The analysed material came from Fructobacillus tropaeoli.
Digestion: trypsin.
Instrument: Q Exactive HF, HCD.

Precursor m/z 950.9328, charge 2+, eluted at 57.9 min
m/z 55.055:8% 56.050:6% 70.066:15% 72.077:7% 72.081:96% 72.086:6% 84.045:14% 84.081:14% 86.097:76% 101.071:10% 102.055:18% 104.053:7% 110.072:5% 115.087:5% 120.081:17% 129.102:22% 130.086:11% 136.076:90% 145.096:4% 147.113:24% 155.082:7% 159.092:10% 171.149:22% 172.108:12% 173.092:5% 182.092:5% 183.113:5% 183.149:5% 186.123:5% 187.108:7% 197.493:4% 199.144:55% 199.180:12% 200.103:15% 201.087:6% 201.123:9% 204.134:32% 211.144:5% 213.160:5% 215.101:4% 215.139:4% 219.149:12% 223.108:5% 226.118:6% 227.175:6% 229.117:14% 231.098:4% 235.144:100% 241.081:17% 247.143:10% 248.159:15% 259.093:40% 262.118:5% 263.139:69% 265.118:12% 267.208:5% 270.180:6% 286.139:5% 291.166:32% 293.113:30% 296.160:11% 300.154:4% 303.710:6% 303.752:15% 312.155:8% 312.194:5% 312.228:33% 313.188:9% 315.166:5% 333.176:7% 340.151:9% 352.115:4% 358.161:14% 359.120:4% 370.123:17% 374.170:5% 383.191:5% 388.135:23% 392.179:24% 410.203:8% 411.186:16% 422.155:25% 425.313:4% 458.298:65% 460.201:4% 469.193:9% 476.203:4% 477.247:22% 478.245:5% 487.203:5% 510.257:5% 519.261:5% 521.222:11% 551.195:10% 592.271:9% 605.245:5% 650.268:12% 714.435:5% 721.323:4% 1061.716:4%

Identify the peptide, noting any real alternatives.
VYEEEVGLFNEDWSGK (99%)

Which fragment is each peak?
y1 +K = 147.113 | y2 +G = 204.134 | y3 +S = 291.166 | y4 +W = 477.247 | y5 +D = 592.271 | y6 +E = 721.323 | b2 +VY = 263.139 | b3 +E = 392.179 | b4 +E = 521.222 | b5 +E = 650.268 | y1-H2O = 129.102 | y1-NH3 = 130.086 | y2-H2O = 186.123 | y2-NH3 = 187.108 | b3-H2O = 374.170 | a2 = 235.144 | internal EV-CO = 201.123 | internal EV = 229.117 | internal EE-CO = 231.098 | internal EE-H2O = 241.081 | internal EE = 259.093 | internal FN = 262.118 | internal YE-CO = 265.118 | internal VGL = 270.180 | internal EVG = 286.139 | internal YE = 293.113 | internal EEV-H2O = 340.151 | internal EEV = 358.161 | internal NED = 359.120 | internal EEE-H2O = 370.123 | internal EEE = 388.135 | internal YEE = 422.155 | internal EEEV = 487.203 | internal YEEE = 551.195 | V immonium = 72.081 | E-H2O immonium = 84.045 | K-NH3 immonium = 84.081 | L/I immonium = 86.097 | E immonium = 102.055 | F immonium = 120.081 | Y immonium = 136.076 | W immonium = 159.092